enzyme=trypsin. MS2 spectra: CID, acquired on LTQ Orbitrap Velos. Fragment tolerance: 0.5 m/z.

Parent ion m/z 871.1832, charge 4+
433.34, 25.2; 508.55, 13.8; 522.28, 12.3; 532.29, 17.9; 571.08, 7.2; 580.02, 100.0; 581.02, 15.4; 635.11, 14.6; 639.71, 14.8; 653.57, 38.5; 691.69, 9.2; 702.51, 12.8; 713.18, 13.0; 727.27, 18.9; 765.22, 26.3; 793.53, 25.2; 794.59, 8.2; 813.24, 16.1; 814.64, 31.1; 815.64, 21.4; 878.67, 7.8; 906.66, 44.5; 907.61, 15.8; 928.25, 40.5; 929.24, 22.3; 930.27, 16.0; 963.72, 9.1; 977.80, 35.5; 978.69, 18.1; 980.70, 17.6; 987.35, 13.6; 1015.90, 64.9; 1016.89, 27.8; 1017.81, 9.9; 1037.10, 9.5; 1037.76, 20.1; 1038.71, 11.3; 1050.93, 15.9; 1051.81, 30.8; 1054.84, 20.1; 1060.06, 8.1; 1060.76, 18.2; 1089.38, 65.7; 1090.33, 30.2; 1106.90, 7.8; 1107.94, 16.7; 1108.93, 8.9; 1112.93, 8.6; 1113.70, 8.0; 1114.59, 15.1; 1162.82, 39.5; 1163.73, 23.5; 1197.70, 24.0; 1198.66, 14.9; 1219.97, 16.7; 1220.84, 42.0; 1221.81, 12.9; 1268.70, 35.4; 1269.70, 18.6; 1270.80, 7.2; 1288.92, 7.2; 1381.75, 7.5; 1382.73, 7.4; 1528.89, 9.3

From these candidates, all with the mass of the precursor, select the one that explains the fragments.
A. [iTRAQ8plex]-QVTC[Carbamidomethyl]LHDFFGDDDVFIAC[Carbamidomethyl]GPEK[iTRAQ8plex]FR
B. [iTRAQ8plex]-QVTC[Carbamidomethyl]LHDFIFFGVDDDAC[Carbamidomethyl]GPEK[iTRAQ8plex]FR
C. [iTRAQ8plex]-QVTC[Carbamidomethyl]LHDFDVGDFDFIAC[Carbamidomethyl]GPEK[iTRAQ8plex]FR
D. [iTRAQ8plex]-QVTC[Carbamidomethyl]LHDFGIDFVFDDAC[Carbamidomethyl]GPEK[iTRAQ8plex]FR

Final answer: A, [iTRAQ8plex]-QVTC[Carbamidomethyl]LHDFFGDDDVFIAC[Carbamidomethyl]GPEK[iTRAQ8plex]FR. b and y ions with a match: 31 for A, 20 for B, 25 for C and 20 for D.

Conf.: 99%
Annotation:
980.70 → y5
1037.76 → y6
1197.70 → y7
1268.70 → y8
635.11 → y8^2
1381.75 → y9
691.69 → y9^2
1528.89 → y10
765.22 → y10^2
814.64 → y11^2
987.35 → y14^2
1015.90 → y15^2
1089.38 → y16^2
1162.82 → y17^2
1288.92 → y19^2
433.34 → b1
532.29 → b2
793.53 → b4
906.66 → b5
522.28 → b6^2
580.02 → b7^2
653.57 → b8^2
813.24 → b11^2
928.25 → b13^2
977.80 → b14^2
1050.93 → b15^2
1107.94 → b16^2
878.67 → a5
794.59 → b4+i
907.61 → b5+i
1038.71 → y6+i
1198.66 → y7+i
1269.70 → y8+i
1382.73 → y9+i